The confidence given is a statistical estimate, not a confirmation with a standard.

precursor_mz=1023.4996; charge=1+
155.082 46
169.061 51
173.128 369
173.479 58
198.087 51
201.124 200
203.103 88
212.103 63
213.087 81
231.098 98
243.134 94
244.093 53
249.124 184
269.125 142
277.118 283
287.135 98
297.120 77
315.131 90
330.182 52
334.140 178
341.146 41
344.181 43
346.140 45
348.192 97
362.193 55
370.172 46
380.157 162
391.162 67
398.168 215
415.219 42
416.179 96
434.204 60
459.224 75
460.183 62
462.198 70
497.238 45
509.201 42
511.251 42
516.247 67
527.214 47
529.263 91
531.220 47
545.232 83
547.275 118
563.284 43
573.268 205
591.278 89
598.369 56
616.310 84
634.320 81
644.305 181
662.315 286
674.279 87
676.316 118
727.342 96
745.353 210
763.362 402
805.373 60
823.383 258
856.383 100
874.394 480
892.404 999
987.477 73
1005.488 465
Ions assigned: 173.128 [a2] | 201.124 [b2] | 203.103 [int. TE-CO] | 213.087 [int. TE-H2O] | 231.098 [int. TE] | 243.134 [y2-H2O] | 244.093 [int. EGG] | 249.124 [int. FE-CO] | 277.118 [int. FE] | 287.135 [int. GGAT] | 315.131 [int. EGGA] | 334.140 [int. FEG] | 344.181 [y3-H2O] | 348.192 [b3] | 362.193 [y3] | 391.162 [int. FEGG] | 415.219 [y4-H2O] | 516.247 [b5-H2O] | 529.263 [y6-H2O] | 547.275 [y6] | 563.284 [a6] | 573.268 [b6-H2O] | 591.278 [b6] | 634.320 [a7] | 644.305 [b7-H2O] | 662.315 [b7] | 676.316 [y7] | 745.353 [b8-H2O] | 763.362 [b8] | 805.373 [y8-H2O] | 823.383 [y8] | 874.394 [b9-H2O] | 892.404 [b9] | 1005.488 [p-H2O]
Proposed peptide: SIFEGGATEL [firm, 99%]
Calculated mass: 1022.4920 Da; Mass error: +0.3 ppm; Protein: LIM domain-binding protein 1 (LDB1, Q86U70); Organism: Homo sapiens; Measured neutral mass: 1022.492 Da; Residues whose order the peaks leave open: S1-I2

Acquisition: The sample was obtained from Homo sapiens. Conditions of this sample: run type: fraction series; strain: SK-N-MC expressing HLA-A*02:01; material: cells; health: Ewing sarcoma; treatment: untreated; extract: HLA class I peptides (bb7.2 immunoprecipitation); fraction: 3. Take into account that no protease digestion was applied to these peptides. MS instrument: Orbitrap Fusion.